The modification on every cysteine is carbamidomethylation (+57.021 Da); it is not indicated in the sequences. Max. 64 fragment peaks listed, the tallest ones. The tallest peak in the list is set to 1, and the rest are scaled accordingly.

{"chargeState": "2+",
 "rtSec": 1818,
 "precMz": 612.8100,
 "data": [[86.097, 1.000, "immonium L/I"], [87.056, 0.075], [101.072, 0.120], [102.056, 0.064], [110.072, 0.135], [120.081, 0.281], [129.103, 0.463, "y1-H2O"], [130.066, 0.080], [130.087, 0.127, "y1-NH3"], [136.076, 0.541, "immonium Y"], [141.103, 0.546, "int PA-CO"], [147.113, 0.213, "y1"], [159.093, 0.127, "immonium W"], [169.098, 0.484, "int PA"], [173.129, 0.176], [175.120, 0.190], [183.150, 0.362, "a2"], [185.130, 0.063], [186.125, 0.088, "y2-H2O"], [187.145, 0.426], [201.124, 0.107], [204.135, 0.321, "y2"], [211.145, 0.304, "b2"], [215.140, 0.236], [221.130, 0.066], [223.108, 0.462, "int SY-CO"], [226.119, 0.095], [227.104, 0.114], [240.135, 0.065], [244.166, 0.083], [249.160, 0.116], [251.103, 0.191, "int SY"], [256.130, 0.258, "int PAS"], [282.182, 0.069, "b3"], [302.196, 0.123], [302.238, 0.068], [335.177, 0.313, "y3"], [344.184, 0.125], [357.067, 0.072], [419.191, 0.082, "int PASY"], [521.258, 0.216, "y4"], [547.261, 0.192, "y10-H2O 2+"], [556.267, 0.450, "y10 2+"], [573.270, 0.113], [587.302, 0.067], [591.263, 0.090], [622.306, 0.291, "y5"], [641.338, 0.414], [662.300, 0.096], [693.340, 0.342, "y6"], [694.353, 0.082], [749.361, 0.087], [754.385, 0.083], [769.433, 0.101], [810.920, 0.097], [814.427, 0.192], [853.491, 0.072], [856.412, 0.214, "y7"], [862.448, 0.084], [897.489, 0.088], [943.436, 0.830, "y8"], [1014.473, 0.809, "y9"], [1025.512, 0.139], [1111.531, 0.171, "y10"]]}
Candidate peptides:
1. LPASYATWMGK [almost certain]
PTMs: none; Chemical formula: C57H85N13O15S; Monoisotopic mass: 1223.6009 Da; Matched intensity: 67%; Bonds covered: 10 of 10; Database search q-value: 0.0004; Order not shown by the fragments: none

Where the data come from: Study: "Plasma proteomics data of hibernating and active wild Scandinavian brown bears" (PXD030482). The origin of the sample is Ursus arctos arctos. The sample: material: blood plasma (EDTA); extract: 50K MWCO filter permeate. For digestion, trypsin was used. Fragmentation by HCD; spectra measured on Q Exactive HF.